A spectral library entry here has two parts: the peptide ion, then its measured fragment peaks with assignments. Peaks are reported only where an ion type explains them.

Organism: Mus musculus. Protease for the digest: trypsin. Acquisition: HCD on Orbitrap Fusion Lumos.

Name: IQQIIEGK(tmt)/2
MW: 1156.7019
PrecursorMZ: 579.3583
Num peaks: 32
199.180 3 internal-II-28
214.155 19 a2
224.139 7 b2-18
225.123 15 b2-17
227.175 1 internal-II
230.170 20 whole tag
242.150 58 b2
243.133 2 internal-IE
257.124 12 internal-QQ
342.214 2 a3
352.198 5 b3-18
353.182 14 b3-17
355.234 3 internal-QII
370.208 37 b3
376.276 18 y1
433.297 66 y2
449.782 6 y6-18^2+
455.298 2 a4
465.282 2 b4-18
466.266 3 b4-17
483.292 4 b4
513.811 3 y7-18^2+
544.329 9 y3-18
562.340 83 y3
657.413 2 y4-18
675.423 100 y4
770.497 1 y5-18
788.508 36 y5
898.554 5 y6-18
899.539 13 y6-17
916.566 23 y6
1027.597 5 y7-17
Confidence: secure, 99%